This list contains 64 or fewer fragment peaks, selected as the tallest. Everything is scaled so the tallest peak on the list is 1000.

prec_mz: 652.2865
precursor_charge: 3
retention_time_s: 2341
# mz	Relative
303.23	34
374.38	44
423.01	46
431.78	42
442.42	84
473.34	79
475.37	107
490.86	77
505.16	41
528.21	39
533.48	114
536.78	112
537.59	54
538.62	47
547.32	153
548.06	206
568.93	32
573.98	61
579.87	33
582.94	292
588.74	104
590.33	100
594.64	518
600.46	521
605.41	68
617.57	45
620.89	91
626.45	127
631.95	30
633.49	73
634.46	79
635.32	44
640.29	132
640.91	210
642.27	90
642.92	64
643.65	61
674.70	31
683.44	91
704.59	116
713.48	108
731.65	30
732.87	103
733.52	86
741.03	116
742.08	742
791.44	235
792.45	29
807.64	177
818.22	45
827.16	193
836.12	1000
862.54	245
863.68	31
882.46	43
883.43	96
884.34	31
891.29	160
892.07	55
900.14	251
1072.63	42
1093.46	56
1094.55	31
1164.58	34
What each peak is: y3 (303.23), y4 (374.38), y9²⁺ (431.78), b9²⁺ (442.42), b5 (473.34), y5 (475.37), b10²⁺ (490.86), y11²⁺ (536.78), b11²⁺ (547.32), b12-H2O²⁺ (573.98), b12²⁺ (582.94), y6 (590.33), y12²⁺ (594.64), b13²⁺ (626.45), b14²⁺ (683.44), y14-H2O²⁺ or y7 (704.59), y14²⁺ (713.48), b15²⁺ (741.03), y15²⁺ (742.08), y8 (791.44), y8 isotope (792.45), y16²⁺ (807.64), b17²⁺ or y17-H2O²⁺ (827.16), y17²⁺ (836.12), y9 (862.54), y9 isotope (863.68), b9 (883.43), b9 isotope (884.34), b19²⁺ or y18-H2O²⁺ (891.29), y18²⁺ (900.14), y11 (1072.63), b11 (1093.46), b11 isotope (1094.55), b12 (1164.58)
Suggested sequence: GVQGMGESDPIASNDTAAGR + a sodium ion in place of a proton (+21.982 Da) (site open) (90%)
Precursor neutral mass: 1953.838 Da

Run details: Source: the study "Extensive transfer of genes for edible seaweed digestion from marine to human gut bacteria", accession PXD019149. Taxonomy: Bacteroides thetaiotaomicron. The sample: strain: 3731. Digested with trypsin. Precursors were fragmented using CID; instrument: LTQ Orbitrap Classic. Expect fragment mass errors of up to 0.5 m/z.